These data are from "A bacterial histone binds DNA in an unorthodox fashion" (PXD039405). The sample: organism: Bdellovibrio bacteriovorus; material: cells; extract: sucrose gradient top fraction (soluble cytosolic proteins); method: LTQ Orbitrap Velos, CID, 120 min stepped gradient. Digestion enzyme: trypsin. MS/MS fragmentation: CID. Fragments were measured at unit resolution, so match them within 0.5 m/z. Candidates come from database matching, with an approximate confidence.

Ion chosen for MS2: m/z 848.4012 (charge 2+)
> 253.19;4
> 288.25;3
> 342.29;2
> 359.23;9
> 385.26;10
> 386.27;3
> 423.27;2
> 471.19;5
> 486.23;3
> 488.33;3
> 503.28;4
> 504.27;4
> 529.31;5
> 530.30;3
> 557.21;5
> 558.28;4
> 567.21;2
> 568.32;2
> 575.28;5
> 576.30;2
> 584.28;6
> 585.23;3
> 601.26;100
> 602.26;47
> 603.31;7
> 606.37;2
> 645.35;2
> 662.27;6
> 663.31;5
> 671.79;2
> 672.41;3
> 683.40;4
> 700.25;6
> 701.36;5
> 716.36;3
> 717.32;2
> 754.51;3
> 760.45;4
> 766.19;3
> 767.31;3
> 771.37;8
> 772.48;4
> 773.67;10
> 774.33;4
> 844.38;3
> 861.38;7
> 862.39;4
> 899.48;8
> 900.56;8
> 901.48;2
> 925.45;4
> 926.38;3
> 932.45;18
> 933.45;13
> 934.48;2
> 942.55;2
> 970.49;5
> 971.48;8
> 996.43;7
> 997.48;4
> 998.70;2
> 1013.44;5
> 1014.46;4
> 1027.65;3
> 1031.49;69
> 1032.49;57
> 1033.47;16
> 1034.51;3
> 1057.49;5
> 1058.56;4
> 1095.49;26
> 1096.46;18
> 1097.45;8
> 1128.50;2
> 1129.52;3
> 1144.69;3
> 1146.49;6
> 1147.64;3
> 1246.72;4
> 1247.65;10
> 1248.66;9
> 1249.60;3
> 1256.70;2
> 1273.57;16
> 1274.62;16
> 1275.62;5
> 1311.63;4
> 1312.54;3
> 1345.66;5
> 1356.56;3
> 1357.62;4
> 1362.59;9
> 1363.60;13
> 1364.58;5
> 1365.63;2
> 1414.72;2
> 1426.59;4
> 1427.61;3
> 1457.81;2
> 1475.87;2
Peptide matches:
  IRDTDVAQASSEM[Oxidation]TR | confident
Mods: oxidation on M13 | Chemical formula: C66H114N22O28S | Monoisotopic mass: 1694.7894 Da | Intensity explained: 42% | Cleavages seen: 10 of 14 | Neutral mass: 1694.788 Da
Peak labels: 423.27 (y3), 925.45 (y8), 996.43 (y9), 1095.49 (y10), 1311.63 (y12), 1426.59 (y13), 385.26 (b3), 486.23 (b4), 601.26 (b5), 700.25 (b6), 771.37 (b7), 899.48 (b8), 970.49 (b9), 1057.49 (b10), 1273.57 (b12), 253.19 (b2-NH3), 584.28 (b5-NH3), 683.40 (b6-NH3), 672.41 (a6), 386.27 (b3+i), 585.23 (b5-NH3+i), 602.26 (b5+i), 772.48 (b7+i), 997.48 (y9+i), 1096.46 (y10+i), 1274.62 (b12+i), 1312.54 (y12+i), 1427.61 (y13+i)